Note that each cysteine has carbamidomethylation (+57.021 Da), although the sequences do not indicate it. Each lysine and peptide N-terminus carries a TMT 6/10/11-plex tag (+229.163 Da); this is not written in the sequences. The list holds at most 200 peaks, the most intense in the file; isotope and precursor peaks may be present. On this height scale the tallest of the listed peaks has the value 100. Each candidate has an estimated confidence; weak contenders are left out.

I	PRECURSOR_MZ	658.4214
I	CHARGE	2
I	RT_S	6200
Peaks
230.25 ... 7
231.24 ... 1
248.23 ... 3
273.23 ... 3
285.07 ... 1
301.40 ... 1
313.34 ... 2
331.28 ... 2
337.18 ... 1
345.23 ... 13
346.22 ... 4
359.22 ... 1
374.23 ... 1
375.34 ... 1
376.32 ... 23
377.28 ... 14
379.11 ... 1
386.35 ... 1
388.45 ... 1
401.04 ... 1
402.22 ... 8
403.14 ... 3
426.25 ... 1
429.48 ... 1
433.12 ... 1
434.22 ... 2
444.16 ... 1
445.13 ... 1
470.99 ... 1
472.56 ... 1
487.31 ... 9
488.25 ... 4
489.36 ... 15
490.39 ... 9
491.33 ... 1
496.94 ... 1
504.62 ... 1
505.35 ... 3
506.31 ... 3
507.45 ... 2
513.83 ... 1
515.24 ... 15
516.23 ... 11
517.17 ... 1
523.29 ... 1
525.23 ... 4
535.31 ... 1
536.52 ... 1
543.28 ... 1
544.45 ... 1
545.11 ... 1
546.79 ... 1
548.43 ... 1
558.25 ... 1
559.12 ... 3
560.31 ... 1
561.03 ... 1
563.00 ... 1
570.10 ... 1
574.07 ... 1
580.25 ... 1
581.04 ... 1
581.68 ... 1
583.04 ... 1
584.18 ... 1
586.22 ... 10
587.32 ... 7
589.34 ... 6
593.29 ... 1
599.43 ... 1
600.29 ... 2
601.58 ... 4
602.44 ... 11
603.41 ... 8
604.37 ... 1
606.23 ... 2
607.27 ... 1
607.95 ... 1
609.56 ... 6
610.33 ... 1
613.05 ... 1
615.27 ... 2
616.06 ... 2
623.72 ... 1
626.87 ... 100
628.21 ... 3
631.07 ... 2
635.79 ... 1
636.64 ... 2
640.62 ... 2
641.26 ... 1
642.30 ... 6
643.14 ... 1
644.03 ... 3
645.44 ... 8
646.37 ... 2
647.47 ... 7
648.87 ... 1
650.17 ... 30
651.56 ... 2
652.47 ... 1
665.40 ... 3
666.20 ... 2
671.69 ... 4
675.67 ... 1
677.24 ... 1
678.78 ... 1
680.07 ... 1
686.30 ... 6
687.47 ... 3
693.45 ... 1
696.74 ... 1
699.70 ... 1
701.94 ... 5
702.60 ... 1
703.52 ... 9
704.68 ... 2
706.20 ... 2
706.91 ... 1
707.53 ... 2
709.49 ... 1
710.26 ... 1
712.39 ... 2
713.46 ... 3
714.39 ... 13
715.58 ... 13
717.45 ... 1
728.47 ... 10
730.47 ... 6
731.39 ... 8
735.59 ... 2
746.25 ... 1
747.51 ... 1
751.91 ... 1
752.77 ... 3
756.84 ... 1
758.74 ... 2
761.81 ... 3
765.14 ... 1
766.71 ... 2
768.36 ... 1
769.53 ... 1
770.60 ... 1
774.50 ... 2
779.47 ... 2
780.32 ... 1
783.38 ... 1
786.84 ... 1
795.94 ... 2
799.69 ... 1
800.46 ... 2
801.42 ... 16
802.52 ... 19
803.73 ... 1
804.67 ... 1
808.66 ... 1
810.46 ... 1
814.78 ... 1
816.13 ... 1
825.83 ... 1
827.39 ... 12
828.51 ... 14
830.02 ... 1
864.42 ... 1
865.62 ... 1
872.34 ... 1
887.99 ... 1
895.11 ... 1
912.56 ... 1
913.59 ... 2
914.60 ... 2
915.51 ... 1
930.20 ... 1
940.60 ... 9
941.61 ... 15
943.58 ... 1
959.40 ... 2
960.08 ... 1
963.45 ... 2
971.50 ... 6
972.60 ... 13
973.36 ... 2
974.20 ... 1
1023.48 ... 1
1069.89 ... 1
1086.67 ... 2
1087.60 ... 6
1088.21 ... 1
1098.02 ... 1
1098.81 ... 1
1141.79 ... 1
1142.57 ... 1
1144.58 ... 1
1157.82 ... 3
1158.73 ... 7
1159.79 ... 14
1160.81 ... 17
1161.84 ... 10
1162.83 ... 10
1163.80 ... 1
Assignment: DGIAQLIK, confident
Theoretical neutral mass: 1314.8277 Da; Mass error: +0.4 ppm; Bonds covered: 7 of 7; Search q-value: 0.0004; Neutral mass: 1314.828 Da; Order not fixed by the main ion series: none
Identified fragments: 345.23 = b1, 376.32 = y1, 402.22 = b2, 487.31 = a3, 489.36 = y2, 515.24 = b3, 586.22 = b4, 602.44 = y3, 713.46 = y4-NH3, 714.39 = b5, 730.47 = y4, 801.42 = y5, 827.39 = b6, 940.60 = b7, 971.50 = y7

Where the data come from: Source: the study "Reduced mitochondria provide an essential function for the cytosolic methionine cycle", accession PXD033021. Sample: Paratrimastix pyriformis. Recorded for this sample: material: cells; tmt channels: differential centrifugation subcellular fractions (LOPIT). The proteins were cleaved with trypsin. The instrument in this experiment was Orbitrap Fusion; ions were fragmented by CID. Fragments were measured at unit resolution, so match them within 0.5 m/z.